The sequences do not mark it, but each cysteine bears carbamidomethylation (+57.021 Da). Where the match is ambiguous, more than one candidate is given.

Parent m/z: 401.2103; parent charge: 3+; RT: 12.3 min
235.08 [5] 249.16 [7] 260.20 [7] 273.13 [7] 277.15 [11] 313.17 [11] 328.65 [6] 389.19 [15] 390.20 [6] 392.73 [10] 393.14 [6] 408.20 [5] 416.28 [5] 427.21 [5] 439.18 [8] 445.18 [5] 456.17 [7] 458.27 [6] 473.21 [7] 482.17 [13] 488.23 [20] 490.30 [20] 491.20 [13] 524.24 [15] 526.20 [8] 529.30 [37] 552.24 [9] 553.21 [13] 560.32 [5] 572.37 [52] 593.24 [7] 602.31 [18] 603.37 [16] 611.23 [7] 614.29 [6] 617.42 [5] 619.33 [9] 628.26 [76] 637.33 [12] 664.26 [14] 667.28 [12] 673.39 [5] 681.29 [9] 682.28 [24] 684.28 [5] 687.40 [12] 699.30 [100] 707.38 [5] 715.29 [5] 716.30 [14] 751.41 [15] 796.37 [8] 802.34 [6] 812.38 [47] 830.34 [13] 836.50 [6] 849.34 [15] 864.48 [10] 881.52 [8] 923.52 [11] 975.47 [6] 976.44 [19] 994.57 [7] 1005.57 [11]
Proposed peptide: IIYIAHDDNK [99%]
PTMs: none
Matched intensity: 33%
Backbone bonds with an ion: 5 of 9
Protein: Proteasome subunit alpha type (PDIGIT_LOCUS14981, A0A9W4XX21)
Taxon: Periconia digitata
Measured neutral mass: 1200.609 Da
Identified fragments:
  491.20 y4
  628.26 y5
  699.30 y6
  812.38 y7
  488.23 y8^2
  611.23 y5-17
  681.29 y6-18
  682.28 y6-17

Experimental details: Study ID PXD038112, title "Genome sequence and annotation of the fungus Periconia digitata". Organism(s): Periconia digitata. Experimental condition: strain: Y3 (CNCM I-4278); material: mycelium. Digest: trypsin. Note that the instrument was timsTOF Pro.